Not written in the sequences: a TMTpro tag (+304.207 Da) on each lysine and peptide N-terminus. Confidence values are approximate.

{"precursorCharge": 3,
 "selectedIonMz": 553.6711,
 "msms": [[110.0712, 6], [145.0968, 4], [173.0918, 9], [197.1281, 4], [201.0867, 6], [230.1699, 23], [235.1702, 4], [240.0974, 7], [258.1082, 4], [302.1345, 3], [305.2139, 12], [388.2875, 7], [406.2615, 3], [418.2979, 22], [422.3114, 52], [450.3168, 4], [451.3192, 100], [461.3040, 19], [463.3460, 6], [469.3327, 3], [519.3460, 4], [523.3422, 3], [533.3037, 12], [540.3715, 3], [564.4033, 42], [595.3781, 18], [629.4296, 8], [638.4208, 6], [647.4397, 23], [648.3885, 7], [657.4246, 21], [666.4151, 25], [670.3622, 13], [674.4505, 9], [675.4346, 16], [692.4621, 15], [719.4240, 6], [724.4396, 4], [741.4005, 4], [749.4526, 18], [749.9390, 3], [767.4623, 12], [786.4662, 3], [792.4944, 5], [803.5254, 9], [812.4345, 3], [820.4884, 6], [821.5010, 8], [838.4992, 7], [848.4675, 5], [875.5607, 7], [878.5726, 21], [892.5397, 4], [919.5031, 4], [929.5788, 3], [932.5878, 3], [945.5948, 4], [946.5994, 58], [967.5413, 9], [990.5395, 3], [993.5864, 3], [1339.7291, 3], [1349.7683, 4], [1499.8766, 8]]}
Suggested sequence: TIFTQEALK, 99%
Calculated mass: 1657.9900 Da
Bond coverage: 6 of 8
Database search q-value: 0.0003
Assigned peaks: 305.21 intact tag, 406.26 b1, 451.32 y1, 519.35 b2, 564.40 y2, 638.42 a3, 666.42 b3, 749.45 b4-18, 767.46 b4, 892.54 y5, 993.59 y6

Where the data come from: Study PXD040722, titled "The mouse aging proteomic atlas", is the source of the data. Species: Mus musculus. The proteins were cleaved with trypsin. MS/MS acquired on Orbitrap Fusion Lumos.